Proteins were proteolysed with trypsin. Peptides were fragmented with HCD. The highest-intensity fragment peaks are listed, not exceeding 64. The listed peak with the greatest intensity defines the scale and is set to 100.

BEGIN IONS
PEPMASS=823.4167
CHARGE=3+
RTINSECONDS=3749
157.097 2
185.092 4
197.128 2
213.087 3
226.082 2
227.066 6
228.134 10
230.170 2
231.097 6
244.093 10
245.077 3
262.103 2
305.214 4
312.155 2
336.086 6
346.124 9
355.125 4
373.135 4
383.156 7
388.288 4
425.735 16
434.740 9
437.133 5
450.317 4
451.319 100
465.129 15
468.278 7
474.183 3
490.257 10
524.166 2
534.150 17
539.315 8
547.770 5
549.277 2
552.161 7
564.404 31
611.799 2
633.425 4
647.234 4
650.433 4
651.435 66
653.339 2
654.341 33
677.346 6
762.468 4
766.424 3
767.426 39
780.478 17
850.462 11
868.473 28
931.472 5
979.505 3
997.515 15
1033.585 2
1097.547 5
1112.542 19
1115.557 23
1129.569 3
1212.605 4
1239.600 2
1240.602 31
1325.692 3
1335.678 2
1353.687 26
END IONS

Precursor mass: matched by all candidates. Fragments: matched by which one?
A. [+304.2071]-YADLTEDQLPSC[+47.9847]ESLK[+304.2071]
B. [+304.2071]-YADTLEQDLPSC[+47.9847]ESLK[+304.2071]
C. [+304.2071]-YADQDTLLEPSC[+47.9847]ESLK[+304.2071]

Answer: A

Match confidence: 0.90
Peak annotations: y1 451.319; y2 564.404; y3 651.435; y4 780.478; y5 931.472; y7 1115.557; b1 468.278; b2 539.315; b3 654.341; b4 767.426; b5 868.473; b6 997.515; b7 1112.542; b8 1240.602; b9 1353.687; y3-H2O 633.425; y4-H2O 762.468; y7-H2O 1097.547; y7-H2O++ 549.277; b5-H2O 850.462; b6-H2O 979.505; b9-H2O 1335.678; a8 1212.605; a9 1325.692; internal PS-CO 157.097; internal PS 185.092; internal TE-H2O 213.087; internal ED-H2O 227.066; internal TE 231.097; internal DQ 244.093; internal ED 245.077; internal PSC[+47.9847] 336.086; internal TED 346.124; internal EDQ-H2O 355.125; internal EDQ 373.135; internal PSC[+47.9847]E 465.129; internal TEDQ 474.183; internal PSC[+47.9847]ES 552.161; intact tag 305.214